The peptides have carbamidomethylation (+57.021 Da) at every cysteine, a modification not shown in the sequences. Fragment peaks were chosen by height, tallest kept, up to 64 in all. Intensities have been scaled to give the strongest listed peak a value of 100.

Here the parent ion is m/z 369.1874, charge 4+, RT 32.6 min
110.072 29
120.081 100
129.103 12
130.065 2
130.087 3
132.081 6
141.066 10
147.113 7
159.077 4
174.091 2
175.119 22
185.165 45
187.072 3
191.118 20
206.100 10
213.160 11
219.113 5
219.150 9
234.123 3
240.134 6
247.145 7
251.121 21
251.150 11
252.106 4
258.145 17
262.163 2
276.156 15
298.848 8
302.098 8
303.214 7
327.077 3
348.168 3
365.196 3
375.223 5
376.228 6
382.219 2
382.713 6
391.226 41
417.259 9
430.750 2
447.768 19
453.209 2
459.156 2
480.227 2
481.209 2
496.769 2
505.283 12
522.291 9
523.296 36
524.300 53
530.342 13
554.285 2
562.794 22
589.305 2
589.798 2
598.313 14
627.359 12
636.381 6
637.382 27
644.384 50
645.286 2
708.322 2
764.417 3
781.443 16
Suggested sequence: MFADDLHNLNKR (confidence 99%)
Chemical formula: C63H100N20O19S | Explained intensity: 58% | Residues whose order the peaks leave open: M1-F2
Assignments:
175.119,y(1)
303.214,y(2)
417.259,y(3)
530.342,y(4)
644.384,y(5)
781.443,y(6)
391.226,y(6) 2+
447.768,y(7) 2+
298.848,y(7) 3+
505.283,y(8) 2+
562.794,y(9) 2+
598.313,y(10) 2+
627.359,y(5)-NH3
764.417,y(6)-NH3
382.713,y(6)-NH3 2+
496.769,y(8)-NH3 2+
554.285,y(9)-NH3 2+
589.305,y(10)-H2O 2+
589.798,y(10)-NH3 2+
251.121,a(2)
159.077,int. AD-CO
187.072,int. AD
191.118,int. FA-CO
219.113,int. FA
251.150,int. LH
302.098,int. ADD
365.196,int. LHN
481.209,int. DDLH
110.072,immonium H
120.081,immonium F

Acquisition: Source organism: Homo sapiens. Cleaved with trypsin. The spectra were recorded with HCD fragmentation.